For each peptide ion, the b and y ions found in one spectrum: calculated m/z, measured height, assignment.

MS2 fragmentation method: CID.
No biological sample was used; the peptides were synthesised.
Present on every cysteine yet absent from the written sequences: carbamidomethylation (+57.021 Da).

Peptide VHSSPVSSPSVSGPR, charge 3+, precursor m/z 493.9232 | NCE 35
'175.12','1' = y1
'237.13','3' = b2
'254.63','5' = b5 2+
'258.15','2' = y5 2+
'272.17','2' = y2
'304.16','6' = b6 2+
'324.17','3' = b3
'329.19','38' = y3
'347.68','9' = b7 2+
'350.19','100' = y7 2+
'391.20','21' = b8 2+
'393.71','28' = y8 2+
'411.20','2' = b4
'416.23','35' = y4
'437.22','26' = y9 2+
'439.72','6' = b9 2+
'483.24','20' = b10 2+
'508.25','6' = b5
'515.29','13' = y5
'532.77','19' = b11 2+
'535.29','2' = y11 2+
'576.29','62' = b12 2+
'578.80','1' = y12 2+
'602.33','11' = y6
'604.80','4' = b13 2+
'607.32','25' = b6
'622.32','4' = y13 2+
'694.35','13' = b7
'699.38','54' = y7
'781.38','33' = b8
'786.41','6' = y8
'873.44','10' = y9
'878.44','1' = b9
'965.47','1' = b10
'972.51','1' = y10

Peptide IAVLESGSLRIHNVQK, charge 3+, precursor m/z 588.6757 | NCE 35
'185.13','8' = b2
'244.65','3' = y4 2+
'275.17','1' = y2
'284.20','15' = b3
'313.17','5' = y5 2+
'374.24','2' = y3
'397.28','5' = b4
'447.77','3' = y7 2+
'488.28','12' = y4
'504.31','3' = y8 2+
'526.32','29' = b5
'570.34','86' = b11 2+
'576.34','95' = y10 2+
'613.36','6' = b6
'619.85','32' = y11 2+
'625.34','2' = y5
'638.87','3' = b12 2+
'670.38','19' = b7
'684.37','70' = y12 2+
'738.43','6' = y6
'740.92','100' = y13 2+
'745.43','8' = b14 2+
'757.41','7' = b8
'790.45','94' = y14 2+
'809.46','11' = b15 2+
'825.97','21' = y15 2+
'870.49','2' = b9
'1007.61','1' = y8
'1480.82','1' = y13

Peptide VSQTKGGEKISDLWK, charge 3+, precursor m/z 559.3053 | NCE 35
'187.11','10' = b2
'272.66','1' = b5 2+
'281.16','1' = y4 2+
'301.17','2' = b6 2+
'315.17','4' = b3
'329.68','1' = b7 2+
'333.19','10' = y2
'381.21','9' = y6 2+
'394.20','8' = b8 2+
'416.21','8' = b4
'445.26','13' = y7 2+
'446.28','60' = y3
'458.25','8' = b9 2+
'514.79','33' = b10 2+
'538.29','8' = y9 2+
'544.31','8' = b5
'566.80','10' = y10 2+
'601.33','10' = b6
'615.82','71' = b12 2+
'630.85','16' = y11 2+
'648.34','62' = y5
'658.35','5' = b7
'672.36','12' = b13 2+
'681.37','95' = y12 2+
'761.42','49' = y6
'765.40','35' = b14 2+
'787.39','16' = b8
'788.92','100' = y14 2+
'889.51','3' = y7
'915.49','12' = b9
'1018.56','1' = y8
'1028.57','2' = b10
'1075.58','1' = y9
'1115.61','1' = b11
'1132.60','4' = y10
'1230.63','1' = b12
'1260.69','1' = y11
'1343.72','1' = b13

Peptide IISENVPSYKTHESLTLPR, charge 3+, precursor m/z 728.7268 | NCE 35
'227.18','3' = b2
'243.66','1' = y4 2+
'272.17','1' = y2
'300.20','1' = y5 2+
'314.21','1' = b3
'385.26','1' = y3
'408.23','1' = y7 2+
'443.25','1' = b4
'476.76','2' = y8 2+
'486.30','3' = y4
'527.29','2' = y9 2+
'557.29','1' = b5
'591.34','2' = y10 2+
'599.39','2' = y5
'616.83','1' = b11 2+
'656.36','7' = b6
'672.87','1' = y11 2+
'685.36','4' = b12 2+
'686.42','6' = y6
'716.38','4' = y12 2+
'749.88','2' = b13 2+
'753.41','1' = b7
'764.91','70' = y13 2+
'793.40','1' = b14 2+
'814.44','9' = y14 2+
'815.46','7' = y7
'849.94','1' = b15 2+
'871.47','15' = y15 2+
'900.46','1' = b16 2+
'935.99','7' = y16 2+
'952.52','2' = y8
'957.00','1' = b17 2+
'979.50','100' = y17 2+
'1003.51','1' = b9
'1036.04','2' = y18 2+
'1053.57','2' = y9
'1131.60','1' = b10
'1181.66','1' = y10
'1232.65','1' = b11
'1344.73','1' = y11
'1369.71','1' = b12
'1431.76','1' = y12
'1528.81','1' = y13

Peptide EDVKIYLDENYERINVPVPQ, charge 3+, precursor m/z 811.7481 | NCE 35
'244.13','7' = y2
'245.08','1' = b2
'343.20','1' = y3
'344.15','1' = b3
'440.25','9' = y4
'461.78','1' = y8 2+
'472.24','1' = b4
'526.30','1' = y9 2+
'539.32','1' = y5
'553.27','1' = b9 2+
'585.32','1' = b5
'610.30','1' = b10 2+
'653.36','1' = y6
'664.85','1' = y11 2+
'691.83','1' = b11 2+
'729.37','1' = y12 2+
'748.39','1' = b6
'756.35','1' = b12 2+
'766.45','1' = y7
'834.40','1' = b13 2+
'843.43','1' = y14 2+
'861.47','1' = b7
'890.94','3' = b14 2+
'922.55','1' = y8
'924.96','1' = y15 2+
'947.96','5' = b15 2+
'976.50','1' = b8
'981.50','1' = y16 2+
'997.50','74' = b16 2+
'1045.55','1' = y17 2+
'1046.02','1' = b17 2+
'1051.59','1' = y9
'1095.56','100' = b18 2+
'1105.54','1' = b9
'1144.08','1' = b19 2+
'1214.65','1' = y10
'1219.58','1' = b10
'1328.70','1' = y11
'1382.65','1' = b11
'1511.69','1' = b12
'1667.79','1' = b13
'1780.88','1' = b14
'1894.92','1' = b15
'1993.99','1' = b16

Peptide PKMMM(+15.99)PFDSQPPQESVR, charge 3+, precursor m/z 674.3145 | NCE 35
'226.15','2' = b2
'244.62','1' = b4 2+
'274.19','1' = y2
'318.14','1' = b5 2+
'357.20','1' = b3
'358.19','8' = y6 2+
'361.22','4' = y3
'406.72','79' = y7 2+
'440.20','3' = b7 2+
'470.75','1' = y8 2+
'488.24','3' = b4
'490.26','5' = y4
'497.71','15' = b8 2+
'514.26','3' = y9 2+
'541.23','4' = b9 2+
'605.26','60' = b10 2+
'618.32','6' = y5
'635.27','22' = b5
'645.31','4' = y11 2+
'653.79','12' = b11 2+
'693.84','17' = y12 2+
'702.31','1' = b12 2+
'715.37','22' = y6
'732.32','2' = b6
'766.34','2' = b13 2+
'767.35','2' = y13 2+
'812.43','100' = y7
'830.86','2' = b14 2+
'874.38','1' = b15 2+
'879.39','3' = b7
'898.39','2' = y15 2+
'923.91','2' = b16 2+
'940.48','2' = y8
'962.44','1' = y16 2+
'994.42','5' = b8
'1027.52','6' = y9
'1081.45','2' = b9
'1142.54','1' = y10
'1209.51','26' = b10
'1306.56','1' = b11
'1386.66','1' = y12

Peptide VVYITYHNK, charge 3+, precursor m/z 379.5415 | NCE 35
'131.08','1' = y2 2+
'147.11','1' = y1
'199.14','11' = b2
'261.16','1' = y2
'281.14','1' = y4 2+
'331.67','1' = y5 2+
'362.21','1' = b3
'388.21','1' = y6 2+
'398.21','1' = y3
'438.73','1' = b7 2+
'469.74','100' = y7 2+
'475.29','1' = b4
'519.27','14' = y8 2+
'561.28','1' = y4
'576.34','1' = b5
'662.33','3' = y5
'739.40','1' = b6
'775.41','1' = y6
'876.46','1' = b7
'938.47','1' = y7